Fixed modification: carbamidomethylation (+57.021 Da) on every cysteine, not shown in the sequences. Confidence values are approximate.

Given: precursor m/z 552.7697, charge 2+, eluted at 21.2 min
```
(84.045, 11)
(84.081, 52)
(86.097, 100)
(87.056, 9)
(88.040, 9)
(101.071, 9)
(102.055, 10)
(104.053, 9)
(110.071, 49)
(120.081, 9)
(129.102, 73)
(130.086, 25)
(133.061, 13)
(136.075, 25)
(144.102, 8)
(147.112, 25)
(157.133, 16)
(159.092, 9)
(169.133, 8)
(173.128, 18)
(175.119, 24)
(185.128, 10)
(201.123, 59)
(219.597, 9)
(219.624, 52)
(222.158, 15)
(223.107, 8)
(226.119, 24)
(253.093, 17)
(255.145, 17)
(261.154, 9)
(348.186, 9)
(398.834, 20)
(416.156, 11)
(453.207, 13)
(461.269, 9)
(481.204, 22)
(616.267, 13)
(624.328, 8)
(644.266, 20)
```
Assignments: 147.112 = y1 +K, 261.154 = y2 +N, 348.186 = y3 +S, 461.269 = y4 +L, 624.328 = y5 +Y, 481.204 = b4, 644.266 = b5 +Y, 129.102 = y1-H2O, 130.086 = y1-NH3, 88.040 = a1, 201.123 = a2, 453.207 = a4, 616.267 = a5, 253.093 = DH internal, 416.156 = DHY internal, 84.081 = Imm-K-NH3, 86.097 = Imm-L/I, 87.056 = Imm-N, 110.071 = Imm-H, 136.075 = Imm-Y
Peptide call: N[Deamidated]LDHYLSNK
Conf.: 95%
Modifications: deamidation on N1
Molecular formula: C48H73N13O17
Matched intensity: 65%
Bond coverage: 5 of 8

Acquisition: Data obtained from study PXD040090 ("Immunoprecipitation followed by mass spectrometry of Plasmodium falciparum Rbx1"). Derived from Plasmodium falciparum 3D7. Recorded for this sample: treatment: Myc-Trap immunoprecipitation; extract: anti-Myc immunoprecipitate eluate. The protease used was trypsin. Mass spectrometer Q Exactive HF, fragmentation HCD.